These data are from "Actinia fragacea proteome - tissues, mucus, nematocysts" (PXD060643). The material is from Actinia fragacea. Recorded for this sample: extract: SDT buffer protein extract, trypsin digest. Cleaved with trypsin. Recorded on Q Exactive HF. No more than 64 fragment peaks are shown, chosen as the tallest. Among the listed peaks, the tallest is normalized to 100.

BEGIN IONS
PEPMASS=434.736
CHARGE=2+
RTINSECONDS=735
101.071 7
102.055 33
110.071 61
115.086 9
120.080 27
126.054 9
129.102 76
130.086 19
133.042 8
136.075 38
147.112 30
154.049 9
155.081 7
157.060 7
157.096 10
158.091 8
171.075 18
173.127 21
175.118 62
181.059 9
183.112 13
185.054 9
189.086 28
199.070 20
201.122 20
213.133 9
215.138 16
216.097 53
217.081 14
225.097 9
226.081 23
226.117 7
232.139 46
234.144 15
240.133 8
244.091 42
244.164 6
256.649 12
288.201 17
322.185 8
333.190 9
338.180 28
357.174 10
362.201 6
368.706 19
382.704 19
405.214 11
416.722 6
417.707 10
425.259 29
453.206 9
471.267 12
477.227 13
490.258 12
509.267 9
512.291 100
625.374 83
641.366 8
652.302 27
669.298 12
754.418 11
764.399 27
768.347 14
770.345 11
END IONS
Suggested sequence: NELSHLR, 99%
Molecular formula: C36H61N13O12 | Theoretical neutral mass: 867.4563 Da | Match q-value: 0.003 | From protein: Large ribosomal subunit protein uL29 (LOC116294964, A0A6P8I0W4) | Position in protein: 26-32 | Precursor neutral mass: 867.457 Da | Residues whose order the peaks leave open: none
Assigned peaks:
* 102.055 = immonium E
* 110.071 = immonium H
* 158.091 = y1-17
* 175.118 = y1
* 216.097 = a2
* 226.081 = b2-18
* 244.091 = b2
* 256.649 = y4^2
* 288.201 = y2
* 338.180 = int LSH
* 357.174 = b3
* 368.706 = y6-18^2
* 425.259 = y3
* 512.291 = y4
* 625.374 = y5
* 754.418 = y6